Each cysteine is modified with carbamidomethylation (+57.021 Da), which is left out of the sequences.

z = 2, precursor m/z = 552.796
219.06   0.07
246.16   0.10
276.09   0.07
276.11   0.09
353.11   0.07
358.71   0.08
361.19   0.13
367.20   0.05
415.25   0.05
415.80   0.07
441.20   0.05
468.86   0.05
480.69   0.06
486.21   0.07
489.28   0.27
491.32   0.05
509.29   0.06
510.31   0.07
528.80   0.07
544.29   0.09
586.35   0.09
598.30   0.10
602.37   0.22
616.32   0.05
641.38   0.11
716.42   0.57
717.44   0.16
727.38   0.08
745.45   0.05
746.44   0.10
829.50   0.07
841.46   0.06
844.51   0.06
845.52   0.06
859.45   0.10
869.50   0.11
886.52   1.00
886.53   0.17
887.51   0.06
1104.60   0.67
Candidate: SMGINLKDAR - 99%
Monoisotopic mass: 1103.5757 Da
Observed mass: 1103.577 Da
Residues the ladder does not order: A9-R10
Interpreted peaks: 246.16 = y2, 276.11 = b3, 358.71 = y6^2, 361.19 = y3, 415.25 = y7^2, 486.21 = b5-NH3, 489.28 = y4, 509.29 = y9^2, 544.29 = parent-NH3^2, 598.30 = b6-H2O, 602.37 = y5, 616.32 = b6, 716.42 = y6, 727.38 = b7-NH3, 829.50 = y7, 859.45 = b8, 869.50 = y8-NH3, 886.52 = y8, 1104.60 = parent

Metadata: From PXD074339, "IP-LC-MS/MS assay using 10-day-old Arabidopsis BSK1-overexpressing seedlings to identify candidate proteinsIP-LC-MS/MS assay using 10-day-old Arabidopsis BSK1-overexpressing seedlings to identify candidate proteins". Organism: Arabidopsis thaliana. The study seeks proteins that interact with the kinase BSK1 in Arabidopsis. Digestion was done with trypsin. The instrument in this experiment was timsTOF Pro; ions were fragmented by CID.